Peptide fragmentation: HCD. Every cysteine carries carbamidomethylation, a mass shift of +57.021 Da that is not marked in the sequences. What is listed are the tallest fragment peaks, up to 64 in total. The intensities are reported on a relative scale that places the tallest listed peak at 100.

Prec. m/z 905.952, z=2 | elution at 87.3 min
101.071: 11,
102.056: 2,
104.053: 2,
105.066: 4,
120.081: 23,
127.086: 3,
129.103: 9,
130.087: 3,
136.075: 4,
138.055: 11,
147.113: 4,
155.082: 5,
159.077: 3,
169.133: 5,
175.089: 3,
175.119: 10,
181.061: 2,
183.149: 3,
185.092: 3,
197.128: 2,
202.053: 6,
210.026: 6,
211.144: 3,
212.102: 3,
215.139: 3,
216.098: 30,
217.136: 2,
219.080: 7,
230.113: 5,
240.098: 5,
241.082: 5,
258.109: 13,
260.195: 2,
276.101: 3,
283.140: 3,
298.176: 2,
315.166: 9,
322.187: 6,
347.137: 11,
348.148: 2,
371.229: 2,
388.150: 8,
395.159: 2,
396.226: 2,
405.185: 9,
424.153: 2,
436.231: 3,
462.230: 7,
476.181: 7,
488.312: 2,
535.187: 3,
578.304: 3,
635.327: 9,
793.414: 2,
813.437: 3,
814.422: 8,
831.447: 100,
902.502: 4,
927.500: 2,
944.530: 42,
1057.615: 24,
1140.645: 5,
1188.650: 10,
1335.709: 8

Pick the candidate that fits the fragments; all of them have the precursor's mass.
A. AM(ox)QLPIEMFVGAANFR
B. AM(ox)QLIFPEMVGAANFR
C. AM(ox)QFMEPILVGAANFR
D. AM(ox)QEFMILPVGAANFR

Best fit: D
Matches among the b and y ions: 7 for A, 7 for B, 8 for C and 12 for D.

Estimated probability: 0.99
Identified fragments: 831.45 -> y8; 944.53 -> y9; 1057.62 -> y10; 120.08 -> immonium F; 258.11 -> internal-QE; 101.07 -> immonium Q; 347.14 -> b3; 1188.65 -> y11; 175.12 -> y1; 635.33 -> y6; 814.42 -> y8-NH3; 219.08 -> b2; 476.18 -> b4; 322.19 -> y2; 230.11 -> internal-QE-CO; 169.13 -> internal-PV-CO; 240.10 -> internal-QE-H2O; 155.08 -> b2-CH4SO; 276.10 -> internal-M(ox)Q; 183.15 -> internal-LP-CO; 436.23 -> y3; 578.30 -> y5; 211.14 -> internal-LP; 283.14 -> b3-CH4SO; 927.50 -> y9-NH3; 396.23 -> internal-PVGAA; 197.13 -> internal-PV; 104.05 -> immonium M; 102.06 -> immonium E